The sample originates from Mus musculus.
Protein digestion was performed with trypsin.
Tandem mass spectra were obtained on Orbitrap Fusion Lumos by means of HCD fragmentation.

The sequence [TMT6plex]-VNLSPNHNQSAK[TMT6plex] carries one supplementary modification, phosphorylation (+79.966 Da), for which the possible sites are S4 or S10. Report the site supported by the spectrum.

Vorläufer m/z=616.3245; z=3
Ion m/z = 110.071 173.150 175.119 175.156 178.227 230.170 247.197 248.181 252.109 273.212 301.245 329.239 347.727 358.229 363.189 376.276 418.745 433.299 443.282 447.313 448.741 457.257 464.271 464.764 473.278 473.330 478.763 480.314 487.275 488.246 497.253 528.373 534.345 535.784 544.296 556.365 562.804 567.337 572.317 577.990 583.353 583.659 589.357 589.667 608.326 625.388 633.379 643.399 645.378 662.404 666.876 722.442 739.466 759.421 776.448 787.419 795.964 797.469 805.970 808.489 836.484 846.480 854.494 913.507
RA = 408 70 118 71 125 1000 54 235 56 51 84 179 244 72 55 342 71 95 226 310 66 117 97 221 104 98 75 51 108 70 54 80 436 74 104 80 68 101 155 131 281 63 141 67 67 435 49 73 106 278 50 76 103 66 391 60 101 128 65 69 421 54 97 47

S4 is the site: [TMT6plex]-VNLS[Phospho]PNHNQSAK[TMT6plex]. S4 accounts for y3+ at 534.345, y4+ at 662.404 and y5+ at 776.448, which S10 cannot do.

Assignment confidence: confident, 99%
Annotated peaks:
ion	m/z
imm H	110.071
tag ion	230.170
NH internal	252.109
a1+	301.245
b1+	329.239
y1+	376.276
b2+	443.282
y2+	447.313
y6-NH3++	448.741
y6++	457.257
b7-H3PO4++	487.275
a3+	528.373
y3+	534.345
b8-H3PO4++	544.296
b3+	556.365
y8++	562.804
b9-H3PO4++	608.326
b4-H3PO4+	625.388
y4-NH3+	645.378
y4+	662.404
b5-H3PO4+	722.442
y5-NH3+	759.421
y5+	776.448
b6-H3PO4+	836.484
y6+	913.507